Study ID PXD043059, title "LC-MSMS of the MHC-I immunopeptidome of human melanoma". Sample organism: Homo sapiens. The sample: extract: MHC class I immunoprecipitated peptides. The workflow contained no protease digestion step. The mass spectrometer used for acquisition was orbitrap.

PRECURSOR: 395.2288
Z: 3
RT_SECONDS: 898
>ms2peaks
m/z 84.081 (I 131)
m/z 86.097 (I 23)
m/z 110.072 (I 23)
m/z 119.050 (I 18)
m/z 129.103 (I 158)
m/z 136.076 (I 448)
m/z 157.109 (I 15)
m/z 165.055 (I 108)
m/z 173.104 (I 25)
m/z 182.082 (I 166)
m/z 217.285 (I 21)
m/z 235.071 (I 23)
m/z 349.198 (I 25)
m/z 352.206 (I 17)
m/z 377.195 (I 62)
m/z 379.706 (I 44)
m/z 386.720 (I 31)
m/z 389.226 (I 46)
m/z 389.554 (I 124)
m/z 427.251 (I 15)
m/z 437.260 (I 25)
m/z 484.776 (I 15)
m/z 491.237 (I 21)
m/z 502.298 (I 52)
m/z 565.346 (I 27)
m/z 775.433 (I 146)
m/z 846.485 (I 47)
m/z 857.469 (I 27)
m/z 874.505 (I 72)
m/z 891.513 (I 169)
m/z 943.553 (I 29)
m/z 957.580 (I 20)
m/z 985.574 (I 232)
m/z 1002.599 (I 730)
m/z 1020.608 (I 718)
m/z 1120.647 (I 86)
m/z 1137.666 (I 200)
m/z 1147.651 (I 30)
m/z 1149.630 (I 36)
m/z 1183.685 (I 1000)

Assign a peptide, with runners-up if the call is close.
RGYNKRVKY (0.99)

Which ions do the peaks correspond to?
imm(K-NH3) 84.081; imm(Y) 136.076; y1 182.082; a3 349.198; b3 377.195; b6-NH3^2+ 379.706; precursor-H2O^3+ 389.226; precursor-NH3^3+ 389.554; b4 491.237; y4 565.346; b6 775.433; b7-NH3 857.469; b7 874.505; b8-NH3 985.574; b8 1002.599

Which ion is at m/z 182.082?
m/z 182.082 is assigned as y1, that is, the last residue (Y), charge 1+.

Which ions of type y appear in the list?
y1 and y4.

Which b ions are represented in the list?
b3, b4, b6, b7 and b8.